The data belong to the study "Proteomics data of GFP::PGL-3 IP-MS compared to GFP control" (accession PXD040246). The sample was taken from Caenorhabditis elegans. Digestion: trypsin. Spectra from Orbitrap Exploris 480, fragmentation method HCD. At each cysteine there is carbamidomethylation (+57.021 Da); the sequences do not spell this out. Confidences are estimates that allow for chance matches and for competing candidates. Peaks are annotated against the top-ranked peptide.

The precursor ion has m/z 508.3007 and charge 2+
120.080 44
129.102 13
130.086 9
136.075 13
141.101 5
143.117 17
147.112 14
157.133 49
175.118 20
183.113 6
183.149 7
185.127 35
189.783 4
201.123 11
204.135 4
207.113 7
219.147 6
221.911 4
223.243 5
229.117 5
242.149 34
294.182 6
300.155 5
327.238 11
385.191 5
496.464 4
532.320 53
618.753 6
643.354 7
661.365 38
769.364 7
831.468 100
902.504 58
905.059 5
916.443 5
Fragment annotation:
| m/z | ion |
|---|---|
| 120.080 | immonium F |
| 157.133 | a2 |
| 175.118 | y1 |
| 185.127 | b2 |
| 242.149 | b3 |
| 300.155 | internal GIE |
| 532.320 | y4 |
| 643.354 | y5-H2O |
| 661.365 | y5 |
| 831.468 | y7 |
| 902.504 | y8 |
Possible identities: {"IAGIEPIFR": 0.99}
Mods: none
Elemental formula: C48H78N12O12
Calculated monoisotopic mass: 1014.5862 Da
Precursor error: +0.6 ppm
Explained intensity: 71%
Cleavages seen: 6 of 8
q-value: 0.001
Neutral mass: 1014.587 Da